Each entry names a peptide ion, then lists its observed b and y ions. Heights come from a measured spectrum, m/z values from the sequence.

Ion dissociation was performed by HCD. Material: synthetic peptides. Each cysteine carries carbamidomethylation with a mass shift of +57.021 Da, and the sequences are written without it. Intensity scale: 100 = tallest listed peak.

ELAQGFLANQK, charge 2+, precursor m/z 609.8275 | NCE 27
147.113|4% y1
243.134|32% b2
275.171|6% y2
287.171|1% y5^2
314.171|9% b3
360.706|1% y6^2
389.214|23% y3
389.216|23% y7^2
442.230|5% b4
453.246|11% y8^2
460.251|32% y4
488.764|12% y9^2
499.251|2% b5
545.306|2% y10^2
573.336|32% y5
646.320|2% b6
720.404|19% y6
759.404|2% b7
777.425|100% y7
830.441|2% b8
905.484|26% y8
944.484|1% b9
976.521|46% y9
1072.542|1% b10
1089.605|1% y10

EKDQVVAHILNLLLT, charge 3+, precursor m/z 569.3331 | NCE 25
120.066|23% y1
233.150|29% y2
385.706|4% b7^2
624.341|26% b11^2
680.883|92% b12^2
737.425|100% b13^2
770.404|8% b7
793.967|24% b14^2

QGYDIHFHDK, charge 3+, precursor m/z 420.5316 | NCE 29
147.113|51% y1
200.103|3% y3^2
262.140|38% y2
342.167|100% y5^2
398.709|61% y6^2
399.199|64% y3
456.222|91% y7^2
537.754|27% y8^2
546.267|81% y4
557.241|21% b9^2
566.265|28% y9^2
683.326|52% y5
911.437|6% y7

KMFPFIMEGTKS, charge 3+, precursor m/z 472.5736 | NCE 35
106.050|26% y1
234.145|42% y2
252.636|1% b4^2
260.143|3% b2
326.170|3% b5^2
326.652|12% y6^2
335.193|11% y3
383.194|2% y7^2
392.214|69% y4
407.211|40% b3
504.264|49% b4
521.257|60% y5
651.332|100% b5
652.297|82% y6
764.416|42% b6
895.457|4% b7
912.450|1% y8

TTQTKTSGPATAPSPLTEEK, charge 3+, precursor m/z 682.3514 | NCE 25
147.113|2% y1
276.155|2% y2
358.695|4% y6^2
450.737|41% y8^2
451.733|6% b9^2
486.256|8% y9^2
487.251|8% b10^2
506.246|3% y4
537.775|10% b11^2
573.293|6% b12^2
620.825|2% y12^2
661.352|2% b6
665.336|2% b14^2
716.383|16% y6
748.384|2% b7
803.415|6% y7
805.405|6% b8
807.423|1% y16^2
857.947|2% y17^2
900.467|100% y8
902.458|9% b9
971.504|8% y9
972.500|4% y19^2
973.495|7% b10
1072.552|6% y10
1074.543|4% b11
1145.580|10% b12

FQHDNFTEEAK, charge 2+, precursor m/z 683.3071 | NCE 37
147.113|93% y1
218.150|100% y2
276.134|20% b2
347.193|24% y3
413.193|29% b3
476.235|17% y4
528.220|15% b4
545.744|46% y9^2
577.283|34% y5
642.263|21% b5
724.351|20% y6
789.331|23% b6
838.394|33% y7
953.421|60% y8
1019.422|9% b8
1090.480|36% y9
1148.464|7% b9

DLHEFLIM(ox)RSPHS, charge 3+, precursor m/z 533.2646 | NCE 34
106.050|97% y1
229.118|69% b2
243.109|41% y2
340.162|16% y3
366.177|100% b3
478.753|24% y8^2
552.287|30% y9^2
583.295|19% y5
616.808|79% y10^2
629.816|22% b10^2
642.288|48% b5
685.338|66% y11^2
730.330|21% y6
755.372|62% b6
843.414|17% y7